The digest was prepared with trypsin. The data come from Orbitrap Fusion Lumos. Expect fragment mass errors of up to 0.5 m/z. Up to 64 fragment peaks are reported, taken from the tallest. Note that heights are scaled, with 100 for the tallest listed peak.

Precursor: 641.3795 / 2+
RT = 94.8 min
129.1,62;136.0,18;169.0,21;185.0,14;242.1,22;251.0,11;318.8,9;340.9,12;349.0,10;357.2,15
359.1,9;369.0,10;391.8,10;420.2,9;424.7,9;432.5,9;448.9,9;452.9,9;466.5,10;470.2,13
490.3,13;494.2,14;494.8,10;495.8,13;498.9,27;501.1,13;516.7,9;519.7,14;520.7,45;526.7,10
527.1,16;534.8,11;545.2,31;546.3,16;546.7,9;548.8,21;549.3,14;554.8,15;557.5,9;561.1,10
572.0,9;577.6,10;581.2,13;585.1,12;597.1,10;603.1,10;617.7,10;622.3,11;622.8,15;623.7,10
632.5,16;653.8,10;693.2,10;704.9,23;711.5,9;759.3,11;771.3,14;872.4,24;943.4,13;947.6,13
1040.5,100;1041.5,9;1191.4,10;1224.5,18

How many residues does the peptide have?
11 amino acid residues.

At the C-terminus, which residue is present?
R = arginine.

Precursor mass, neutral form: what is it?
1280.744 Da. Working: subtract the proton mass 1.00728 from the m/z, then multiply by 2.

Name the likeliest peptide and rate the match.
KLPALDVLEQR, 99%

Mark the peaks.
  545.2 y4
  759.3 y6
  872.4 y7
  943.4 y8
  1040.5 y9
  520.7 y9++
  242.1 b2
  632.5 prec-H2O++
  1041.5 y9 iso1

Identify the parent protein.
Phosphoglycerate kinase, plasmid (cbbKP, P50320), residues 399 to 409.

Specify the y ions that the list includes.
y4, y6, y7, y8 and y9.

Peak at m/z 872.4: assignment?
At m/z 872.4 the ion is y7, which denotes the last 7 residues (LDVLEQR), charge 1+.